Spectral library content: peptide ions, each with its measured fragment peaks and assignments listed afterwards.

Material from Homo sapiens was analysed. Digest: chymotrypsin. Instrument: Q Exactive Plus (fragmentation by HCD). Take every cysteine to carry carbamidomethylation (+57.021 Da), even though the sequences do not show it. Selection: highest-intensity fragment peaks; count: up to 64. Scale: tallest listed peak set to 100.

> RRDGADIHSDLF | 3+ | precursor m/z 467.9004
[
102.06;4
105.04;7
110.07;28 (imm(H))
115.09;3
120.08;27 (imm(F))
129.10;11
131.08;4
132.10;4
133.06;8
136.08;15
150.06;3
156.08;2
159.08;2
166.09;16 (y1)
182.08;3
188.07;2
193.10;3
201.12;5
210.02;4
214.62;6 (b3(2+))
231.11;5
240.13;2
251.15;3 (int(IH))
260.20;2
267.11;4
275.12;2
279.17;4 (y2)
298.49;8
307.83;10
327.51;3
330.83;2
336.16;29 (b6(2+))
336.84;8
340.12;3 (int(HSD))
345.18;3
351.18;3
369.18;20
375.18;100
392.71;12 (b7(2+))
397.54;3
403.54;4
408.90;3
412.87;6
437.23;2
447.24;6
453.21;6 (int(DIHS))
461.24;11 (b8(2+))
461.90;2 (precursor-H2O(3+))
462.23;3 (precursor-H2O(3+) 13C)
493.28;3
495.75;2 (b9-H2O(2+))
526.29;4
527.30;2
536.23;2
553.26;7 (b10-H2O(2+))
553.75;8 (b10-NH3(2+))
562.26;66 (b10(2+))
564.33;2
618.81;5 (b11(2+))
654.29;2 (b6-NH3)
671.32;4 (b6)
703.42;3
776.40;5
795.30;2
]
Match confidence: 99%

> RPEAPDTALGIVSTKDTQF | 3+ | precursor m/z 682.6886
[
101.07;5 (imm(Q))
112.06;5
120.08;37 (imm(F))
129.10;20
143.12;10 (int(LG-CO))
166.09;37 (y1)
171.11;8 (int(LG))
182.08;6
185.16;7
212.14;4 (int(TK-H2O))
230.15;6 (int(TK))
254.16;5 (b2)
276.13;8 (y2-H2O)
277.12;6 (y2-NH3)
375.18;7 (b7-H2O(2+))
384.19;7 (b7(2+))
410.70;21 (b8-H2O(2+))
419.71;14 (b8(2+))
432.21;7 (int(STKD))
454.24;9 (b4)
473.23;3 (int(KDTQ))
476.25;12 (b9(2+))
495.75;5 (b10-H2O(2+))
504.76;40 (b10(2+))
531.28;6
533.26;8
561.30;10 (b11(2+))
574.29;5
632.33;6
638.31;11 (y5)
643.31;5
661.31;12
666.32;12 (b6)
701.38;4
722.34;4 (y6-NH3)
739.36;18 (y6)
742.37;4
749.36;11 (b7-H2O)
760.38;10
767.37;16 (b7)
780.41;4
808.38;5 (y7-H2O)
809.37;9 (y7-NH3)
810.41;8 (a8)
820.39;5 (b8-H2O)
826.39;47 (y7)
826.94;5
838.40;68 (b8)
867.96;4 (b17-H2O(2+))
868.45;4 (b17-NH3(2+))
876.95;11 (b17(2+))
885.97;4
907.45;5 (y8-H2O)
908.44;7 (y8-NH3)
923.49;8 (a9)
925.46;33 (y8)
930.49;5
940.98;5 (b18(2+))
951.49;18 (b9)
1008.51;100 (b10)
1093.60;7 (a11)
1095.57;13 (y10)
1121.59;21 (b11)
1220.66;8 (b12)
]
Match confidence: 99%